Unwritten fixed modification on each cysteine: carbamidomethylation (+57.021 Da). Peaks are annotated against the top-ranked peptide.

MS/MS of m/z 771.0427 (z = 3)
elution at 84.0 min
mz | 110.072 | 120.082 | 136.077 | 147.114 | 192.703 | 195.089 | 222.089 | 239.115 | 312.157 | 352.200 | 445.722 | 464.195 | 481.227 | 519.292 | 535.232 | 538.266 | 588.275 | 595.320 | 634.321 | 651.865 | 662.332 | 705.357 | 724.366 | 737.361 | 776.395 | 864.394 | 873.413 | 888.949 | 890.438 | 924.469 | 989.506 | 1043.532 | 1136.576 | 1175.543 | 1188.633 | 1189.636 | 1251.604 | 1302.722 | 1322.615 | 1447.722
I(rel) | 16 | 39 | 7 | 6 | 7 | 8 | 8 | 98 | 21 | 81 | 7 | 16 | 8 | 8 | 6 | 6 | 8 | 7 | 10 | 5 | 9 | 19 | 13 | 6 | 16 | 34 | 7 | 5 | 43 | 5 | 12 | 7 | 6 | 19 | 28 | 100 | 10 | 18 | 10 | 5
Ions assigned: 890.438 is y8+, 120.082 is imm. F, 864.394 is b7+, 312.157 is int. PVD, 705.357 is y6+, 1175.543 is b10+, 776.395 is y7+, 110.072 is imm. H, 464.195 is b3+, 724.366 is y13++, 989.506 is y9+, 634.321 is y5+, 1251.604 is y11+, 1322.615 is b11+, 662.332 is y18+++, 588.275 is b10++, 519.292 is y4+, 481.227 is b8++, 136.077 is imm. Y, 873.413 is y8-NH3+, 445.722 is y8++, 1136.576 is y10+, 147.114 is y1+, 535.232 is b4+, 1447.722 is y13+, 924.469 is y17++, 888.949 is y16++
Match: YYHASLEPVDFVNAADESRK
Match probability: 0.99
Modifications: none
Molecular formula: C103H151N27O34
Bond coverage: 14 of 19
Protein: Serpin B13 (SERPINB13, Q9UIV8)
Protein's organism: Homo sapiens
Precursor neutral mass: 2310.106 Da
Order not fixed by the main ion series: S5-E7, E17-R19

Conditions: The sample was obtained from Homo sapiens. enzyme=trypsin. Fragmentation type: HCD.